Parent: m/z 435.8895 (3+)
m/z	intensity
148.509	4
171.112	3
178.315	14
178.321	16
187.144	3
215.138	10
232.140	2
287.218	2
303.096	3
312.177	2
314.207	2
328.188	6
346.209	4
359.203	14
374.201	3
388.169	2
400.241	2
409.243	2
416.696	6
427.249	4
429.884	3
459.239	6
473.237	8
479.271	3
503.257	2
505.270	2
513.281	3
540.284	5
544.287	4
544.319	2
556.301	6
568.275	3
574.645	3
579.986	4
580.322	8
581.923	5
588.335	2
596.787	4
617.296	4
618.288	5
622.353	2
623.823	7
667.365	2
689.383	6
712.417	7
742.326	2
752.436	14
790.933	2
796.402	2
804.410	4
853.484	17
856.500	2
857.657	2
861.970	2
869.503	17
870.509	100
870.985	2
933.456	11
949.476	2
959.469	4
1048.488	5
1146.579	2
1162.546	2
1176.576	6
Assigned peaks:
  949.476 y8
  568.275 y10²⁺
  596.787 y11²⁺
  503.257 z4
  618.288 z5
  171.112 b2
  374.201 c4
  588.335 c6
  689.383 c7
  804.410 c8
  933.456 c9
  1048.488 c10
  1176.576 c11
  429.884 prec-H2O³⁺
Plausible peptides:
1) IGADTITDEDKK: probable
PTMs: none
Calculated monoisotopic mass: 1304.6460 Da
Intensity explained: 14%
Bond coverage: 9 of 11
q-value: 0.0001
Precursor neutral mass: 1304.647 Da
Order not fixed by the main ion series: A3-D4, T5-I6

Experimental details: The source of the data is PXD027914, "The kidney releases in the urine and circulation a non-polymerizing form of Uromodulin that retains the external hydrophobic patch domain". The sample: organism: Homo sapiens; method: Orbitrap Fusion Lumos, trypsin digest, EThcD. The sample was digested using trypsin. The data were collected using EThcD fragmentation.